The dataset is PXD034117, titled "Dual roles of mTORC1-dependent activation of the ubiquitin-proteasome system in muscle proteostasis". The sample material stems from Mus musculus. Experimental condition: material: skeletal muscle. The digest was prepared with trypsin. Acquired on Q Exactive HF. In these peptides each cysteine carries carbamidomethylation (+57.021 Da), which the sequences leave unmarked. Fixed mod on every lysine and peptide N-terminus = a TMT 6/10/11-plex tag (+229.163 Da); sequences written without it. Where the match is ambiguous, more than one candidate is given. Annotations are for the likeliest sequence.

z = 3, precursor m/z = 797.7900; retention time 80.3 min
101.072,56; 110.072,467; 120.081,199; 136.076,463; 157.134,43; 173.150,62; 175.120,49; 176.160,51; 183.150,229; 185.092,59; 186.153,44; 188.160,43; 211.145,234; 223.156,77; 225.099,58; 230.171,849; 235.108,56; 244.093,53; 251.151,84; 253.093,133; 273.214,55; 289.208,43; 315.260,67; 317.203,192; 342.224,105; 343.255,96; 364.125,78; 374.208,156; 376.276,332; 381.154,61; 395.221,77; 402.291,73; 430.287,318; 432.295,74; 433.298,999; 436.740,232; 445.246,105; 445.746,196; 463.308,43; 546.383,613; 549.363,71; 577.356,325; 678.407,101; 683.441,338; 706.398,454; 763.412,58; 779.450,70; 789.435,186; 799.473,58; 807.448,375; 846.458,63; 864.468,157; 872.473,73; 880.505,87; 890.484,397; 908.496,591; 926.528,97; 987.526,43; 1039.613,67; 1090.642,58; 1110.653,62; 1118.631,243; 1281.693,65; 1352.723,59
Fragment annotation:
ion	m/z
y2	433.30
tag ion	230.17
y3	546.38
b6	908.50
immonium H	110.07
immonium Y	136.08
b4	706.40
b6-H2O	890.48
b5	807.45
y4	683.44
y1	376.28
b3	577.36
b2	430.29
b8	1118.63
internal PL	211.15
internal PL-CO	183.15
immonium F	120.08
b1	317.20
b5-H2O	789.44
internal PLY	374.21
internal DH	253.09
y4^2	342.22
internal PLYA	445.25
a4	678.41
y6	926.53
a6	880.51
internal HL	251.15
internal HL-CO	223.16
a2	402.29
a3	549.36
a5	779.45
y7	1039.61
b9	1281.69
y8	1110.65
internal QDH	381.15
b10	1352.72
a8	1090.64
internal DH-CO	225.10
internal YA	235.11
immonium Q	101.07
internal QD	244.09
a1	289.21
Match: SLFETTPLYAIQDHLGK
Certainty: 90%
Molecular formula: C105[13C]8H177N23[15N]2O31; Theoretical neutral mass: 2390.3251 Da; Error: +9.6 ppm; Bond coverage: 14 of 16; Protein: Xin actin-binding repeat-containing protein 2 (Xirp2, Q4U4S6); Protein positions: 753-769; Organism: Mus musculus; Neutral mass: 2390.348 Da